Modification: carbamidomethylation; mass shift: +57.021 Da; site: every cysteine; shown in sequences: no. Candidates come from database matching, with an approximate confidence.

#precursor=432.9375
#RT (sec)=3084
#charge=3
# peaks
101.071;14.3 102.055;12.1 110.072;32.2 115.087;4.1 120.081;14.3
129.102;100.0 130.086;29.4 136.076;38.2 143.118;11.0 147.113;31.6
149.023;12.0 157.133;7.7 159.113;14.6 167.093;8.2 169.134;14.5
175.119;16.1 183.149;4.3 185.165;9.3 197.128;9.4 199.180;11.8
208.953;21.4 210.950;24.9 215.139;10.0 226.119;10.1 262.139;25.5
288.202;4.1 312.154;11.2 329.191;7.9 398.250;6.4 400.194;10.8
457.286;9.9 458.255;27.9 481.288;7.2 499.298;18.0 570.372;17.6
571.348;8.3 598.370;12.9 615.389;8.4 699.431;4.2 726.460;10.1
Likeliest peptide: RLQTVKLPVDK
Chance of being right: 99%
Modifications: none
Elemental formula: C58H105N17O16
Precursor error: -1.4 ppm
Matched intensity: 50%
Order not shown by the fragments: R1-Q3, P8-V9
Peak identities: 147.113 is y1, 262.139 is y2, 458.255 is y4, 571.348 is y5, 699.431 is y6, 398.250 is b3, 499.298 is b4, 598.370 is b5, 726.460 is b6, 129.102 is y1-H2O, 130.086 is y1-NH3, 481.288 is b4-H2O, 570.372 is a5, 312.154 is PVD internal, 101.071 is immonium Q

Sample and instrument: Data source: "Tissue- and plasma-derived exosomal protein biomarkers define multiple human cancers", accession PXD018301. Organisms in this study: Homo sapiens and Mus musculus. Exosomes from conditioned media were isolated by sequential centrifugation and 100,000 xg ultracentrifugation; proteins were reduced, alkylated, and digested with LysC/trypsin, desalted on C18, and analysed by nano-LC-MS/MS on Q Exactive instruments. Sample details: strain: Pan02 (pancreatic cancer cell line); material: exosomes from cell culture supernatant; extract: sequential ultracentrifugation, tryptic digest. The proteins had been digested by trypsin. Fragmentation was done with HCD.